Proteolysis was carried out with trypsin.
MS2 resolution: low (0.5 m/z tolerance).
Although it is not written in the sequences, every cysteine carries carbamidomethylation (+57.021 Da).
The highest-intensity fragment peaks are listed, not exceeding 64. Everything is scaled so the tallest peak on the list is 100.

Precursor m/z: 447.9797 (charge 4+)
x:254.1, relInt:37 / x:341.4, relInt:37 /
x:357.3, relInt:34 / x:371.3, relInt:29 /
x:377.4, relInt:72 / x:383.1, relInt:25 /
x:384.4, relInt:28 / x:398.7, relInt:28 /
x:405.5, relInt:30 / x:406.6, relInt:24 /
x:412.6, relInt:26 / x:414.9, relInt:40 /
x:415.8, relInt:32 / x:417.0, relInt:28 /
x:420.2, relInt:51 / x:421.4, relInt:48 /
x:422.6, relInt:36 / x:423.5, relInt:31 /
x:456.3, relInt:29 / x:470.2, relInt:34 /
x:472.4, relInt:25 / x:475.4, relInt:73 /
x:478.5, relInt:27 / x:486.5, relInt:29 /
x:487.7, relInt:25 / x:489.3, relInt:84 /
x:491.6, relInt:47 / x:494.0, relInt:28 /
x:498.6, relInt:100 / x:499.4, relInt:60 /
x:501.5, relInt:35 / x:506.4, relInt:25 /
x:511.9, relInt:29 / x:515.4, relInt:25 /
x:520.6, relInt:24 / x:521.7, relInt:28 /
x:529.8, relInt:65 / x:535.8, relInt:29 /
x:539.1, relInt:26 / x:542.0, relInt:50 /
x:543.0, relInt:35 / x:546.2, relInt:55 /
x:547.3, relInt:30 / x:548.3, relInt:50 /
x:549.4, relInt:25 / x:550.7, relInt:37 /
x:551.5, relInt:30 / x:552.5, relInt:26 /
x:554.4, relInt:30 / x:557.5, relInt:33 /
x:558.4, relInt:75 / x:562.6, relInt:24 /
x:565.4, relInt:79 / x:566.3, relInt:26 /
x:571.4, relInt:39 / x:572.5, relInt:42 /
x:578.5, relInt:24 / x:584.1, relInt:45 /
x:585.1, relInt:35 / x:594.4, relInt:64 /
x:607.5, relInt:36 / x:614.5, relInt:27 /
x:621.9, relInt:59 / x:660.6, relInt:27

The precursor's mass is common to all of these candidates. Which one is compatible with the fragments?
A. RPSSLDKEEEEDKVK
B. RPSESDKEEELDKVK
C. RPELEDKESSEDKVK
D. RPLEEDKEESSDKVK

B, peptide RPSESDKEEELDKVK. b and y ion matches: 8 for A, 11 for B, 8 for C and 9 for D.

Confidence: confident, 98%
Annotation: y(4) 489.3, y(11)^2 660.6, b(2) 254.1, b(4) 470.2, b(9)^2 529.8, b(10)^2 594.4